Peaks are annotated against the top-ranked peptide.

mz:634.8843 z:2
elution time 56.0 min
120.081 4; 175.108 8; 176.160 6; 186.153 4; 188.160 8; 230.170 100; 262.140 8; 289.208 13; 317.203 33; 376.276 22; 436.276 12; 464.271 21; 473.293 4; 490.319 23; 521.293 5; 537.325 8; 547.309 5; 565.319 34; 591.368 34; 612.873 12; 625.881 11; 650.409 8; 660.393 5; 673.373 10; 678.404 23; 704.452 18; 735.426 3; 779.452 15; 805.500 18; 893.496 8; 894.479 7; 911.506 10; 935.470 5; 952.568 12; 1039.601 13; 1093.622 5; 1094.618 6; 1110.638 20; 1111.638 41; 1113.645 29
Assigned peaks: 376.28 y1 +K[TMT6plex]; 490.32 y2 +N; 591.37 y3 +T; 704.45 y4 +L; 805.50 y5 +T; 952.57 y6 +F; 317.20 b1 +[TMT6plex]-S; 464.27 b2 +F; 565.32 b3 +T; 678.40 b4 +L; 779.45 b5 +T; 893.50 b6 +N; 473.29 y2-NH3; 547.31 b3-H2O; 660.39 b4-H2O; 289.21 a1; 436.28 a2; 537.33 a3; 650.41 a4; 625.88 parent-H2O²⁺; 120.08 imm(F); 230.17 intact tag
Peptide candidates: {"[TMT6plex]-SFTLTNK[TMT6plex]": "99%"}
Modified residues: a TMT 6/10/11-plex tag on the N-terminus and a TMT 6/10/11-plex tag on K7
Formula: C52[13C]8H99N11[15N]2O16
Calculated monoisotopic mass: 1267.7542 Da
Explained intensity: 68%
Bonds covered: 6 of 6
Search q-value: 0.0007

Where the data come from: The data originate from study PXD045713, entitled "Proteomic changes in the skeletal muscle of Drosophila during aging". Sampled organism(s): Drosophila melanogaster. Protease used: trypsin. Fragmentation: HCD; instrument: Orbitrap Fusion.